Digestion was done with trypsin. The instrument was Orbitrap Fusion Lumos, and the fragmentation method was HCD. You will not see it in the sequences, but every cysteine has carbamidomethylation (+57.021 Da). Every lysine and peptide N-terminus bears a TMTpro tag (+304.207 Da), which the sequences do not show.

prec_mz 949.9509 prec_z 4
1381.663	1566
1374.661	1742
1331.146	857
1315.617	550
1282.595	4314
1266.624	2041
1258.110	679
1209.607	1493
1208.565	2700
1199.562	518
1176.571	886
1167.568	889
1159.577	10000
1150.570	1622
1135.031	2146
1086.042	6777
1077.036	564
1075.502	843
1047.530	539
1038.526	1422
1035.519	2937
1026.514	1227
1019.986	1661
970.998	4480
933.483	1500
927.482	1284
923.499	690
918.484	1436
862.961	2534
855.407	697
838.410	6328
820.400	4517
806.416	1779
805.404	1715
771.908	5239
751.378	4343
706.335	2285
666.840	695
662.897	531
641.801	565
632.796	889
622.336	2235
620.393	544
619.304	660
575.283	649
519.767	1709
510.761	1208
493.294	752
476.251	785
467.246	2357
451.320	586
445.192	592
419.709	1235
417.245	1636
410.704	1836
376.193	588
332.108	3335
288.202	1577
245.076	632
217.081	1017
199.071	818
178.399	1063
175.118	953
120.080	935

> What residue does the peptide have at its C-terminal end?
The residue is arginine (R).

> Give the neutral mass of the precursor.
Mass (neutral) 3795.774 Da, computed as (m/z − 1.00728) × 4.

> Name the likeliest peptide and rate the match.
STEESLSEDVFTESELS(+79.97)PIREELVSSDELR
Confidence: secure

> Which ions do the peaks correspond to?
175.118 y1 | 288.202 y2 | 417.245 y3 | 619.304 y5 | 706.335 y6 | 805.404 y7 | 918.484 y8 | 1047.530 y9 | 1176.571 y10 | 666.840 y11++ | 771.908 y13++ | 855.407 y14++ | 1019.986 y17++ | 1135.031 y19++ | 1208.565 y20++ | 1258.110 y21++ | 1315.617 y22++ | 493.294 b2 | 622.336 b3 | 751.378 b4 | 838.410 b5 | 1038.526 b7 | 1167.568 b8 | 1282.595 b9 | 1381.663 b10 | 806.416 y14-H3PO4++ | 862.961 y15-H3PO4++ | 927.482 y16-H3PO4++ | 970.998 y17-H3PO4++ | 1035.519 y18-H3PO4++ | 1075.502 y18-H2O++ | 1086.042 y19-H3PO4++ | 1159.577 y20-H3PO4++ | 1199.562 y20-H2O++ | 1266.624 y22-H3PO4++ | 1331.146 y23-H3PO4++ | 1374.661 y24-H3PO4++ | 820.400 b5-H2O | 933.483 b6-H2O | 199.071 ES-H2O internal | 217.081 ES internal | 245.076 ED internal | 332.108 SED internal | 445.192 LSED internal | 120.080 imm. F

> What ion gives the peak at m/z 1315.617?
Assignment for m/z 1315.617: y22++, i.e. the last 22 residues (DVFTESELSPIREELVSSDELR), charge 2+.

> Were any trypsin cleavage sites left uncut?
1 missed: after R20.

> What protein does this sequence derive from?
Oxidation resistance protein 1 (OXR1, Q8N573), residues 330 to 359.